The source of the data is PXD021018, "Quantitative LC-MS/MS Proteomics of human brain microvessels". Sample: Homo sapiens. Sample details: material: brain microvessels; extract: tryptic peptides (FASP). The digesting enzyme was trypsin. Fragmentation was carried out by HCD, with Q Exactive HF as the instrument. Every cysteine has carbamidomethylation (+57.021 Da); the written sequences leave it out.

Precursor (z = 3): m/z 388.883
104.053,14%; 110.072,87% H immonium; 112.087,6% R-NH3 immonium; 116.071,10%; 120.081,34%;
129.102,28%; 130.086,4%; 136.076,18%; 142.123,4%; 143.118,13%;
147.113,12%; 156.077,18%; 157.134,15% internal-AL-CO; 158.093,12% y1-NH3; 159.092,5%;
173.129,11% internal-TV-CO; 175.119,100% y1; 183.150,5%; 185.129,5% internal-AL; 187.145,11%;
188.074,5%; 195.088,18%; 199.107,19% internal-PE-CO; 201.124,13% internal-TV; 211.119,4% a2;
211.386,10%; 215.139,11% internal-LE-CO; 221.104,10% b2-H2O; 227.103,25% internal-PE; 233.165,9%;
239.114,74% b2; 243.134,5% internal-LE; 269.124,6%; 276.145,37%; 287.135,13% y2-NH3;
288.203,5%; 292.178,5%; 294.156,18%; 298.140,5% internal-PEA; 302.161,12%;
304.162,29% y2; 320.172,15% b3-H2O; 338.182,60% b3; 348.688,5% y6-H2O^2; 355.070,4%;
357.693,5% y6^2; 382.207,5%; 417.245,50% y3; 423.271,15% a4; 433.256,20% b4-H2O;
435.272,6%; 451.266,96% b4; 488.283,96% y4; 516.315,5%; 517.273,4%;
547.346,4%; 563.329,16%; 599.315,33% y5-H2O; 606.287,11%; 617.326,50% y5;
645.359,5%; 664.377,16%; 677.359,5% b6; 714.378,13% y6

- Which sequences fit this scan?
  HTVLPEALER
Estimated confidence: confident
Alternatives: n/a

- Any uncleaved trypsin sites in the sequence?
  No, none.

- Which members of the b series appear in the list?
  b2, b3, b4 and b6.

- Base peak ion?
  The peak at m/z 175.119 comes from y1, that is, the last residue (R), charge 1+.

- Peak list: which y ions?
  y1, y2, y3, y4, y5 and y6.